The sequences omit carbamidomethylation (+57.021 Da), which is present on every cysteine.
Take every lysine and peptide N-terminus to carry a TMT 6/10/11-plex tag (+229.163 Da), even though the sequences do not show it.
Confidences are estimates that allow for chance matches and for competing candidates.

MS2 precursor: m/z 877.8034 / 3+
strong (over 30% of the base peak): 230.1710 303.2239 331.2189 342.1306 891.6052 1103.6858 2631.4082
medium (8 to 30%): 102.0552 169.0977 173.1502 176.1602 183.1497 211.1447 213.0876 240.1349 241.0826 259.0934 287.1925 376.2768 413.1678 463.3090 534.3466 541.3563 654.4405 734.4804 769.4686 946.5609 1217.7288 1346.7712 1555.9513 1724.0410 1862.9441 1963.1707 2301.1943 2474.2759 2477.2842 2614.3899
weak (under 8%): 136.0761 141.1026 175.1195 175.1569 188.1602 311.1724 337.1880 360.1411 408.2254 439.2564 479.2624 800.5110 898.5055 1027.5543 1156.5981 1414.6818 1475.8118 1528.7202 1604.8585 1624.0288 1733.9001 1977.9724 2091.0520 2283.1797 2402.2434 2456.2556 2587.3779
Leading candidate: TPLLDEEEEENPDKASK (99%)
Molecular formula: C105[13C]12H190N23[15N]3O41
Monoisotopic mass: 2630.3895 Da
Error: -0.4 ppm
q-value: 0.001
Protein match: Plasma membrane calcium-transporting ATPase 4 (ATP2B4, P23634)
Location: 1181-1197
Species: Homo sapiens
Stretches of unproven order: P2-L3, P12-D13
Peak annotations:
y1+	376.28
y2+	463.31
y3+	534.35
y4+	891.61
y6+	1103.69
y7+	1217.73
y8+	1346.77
y9+	1475.81
y10+	1604.86
y11+	1733.90
y12+	1862.94
y13+	1977.97
y14+	2091.05
y16+	2301.19
b1+	331.22
b3+	541.36
b4+	654.44
b5+	769.47
b6+	898.51
b7+	1027.55
b8+	1156.60
b10+	1414.68
b11+	1528.72
y16-H2O+	2283.18
a1+	303.22
parent+	2631.41
internal-PLLD	439.26
Imm-E	102.06
intact tag	230.17

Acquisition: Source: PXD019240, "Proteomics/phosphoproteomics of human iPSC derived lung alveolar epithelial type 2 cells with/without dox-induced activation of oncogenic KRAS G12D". The sample material stems from Homo sapiens. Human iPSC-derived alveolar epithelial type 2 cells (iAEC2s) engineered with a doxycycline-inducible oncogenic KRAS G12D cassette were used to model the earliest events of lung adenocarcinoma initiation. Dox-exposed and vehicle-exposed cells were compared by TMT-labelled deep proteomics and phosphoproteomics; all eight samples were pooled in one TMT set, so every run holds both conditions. Conditions of this sample: strain: iPSC line with NKX2-1 GFP and SFTPC tdTomato reporters; material: iPSC-derived alveolar epithelial type 2 cells; genotype: doxycycline-inducible KRAS G12D in AAVS1; extract: whole proteome; tmt mix: doxycycline vs vehicle. The enzyme used for digestion was trypsin. Acquisition instrument: Q Exactive HF-X. Processing: isotope clusters collapsed and converted to charge 1; other peaks left as measured.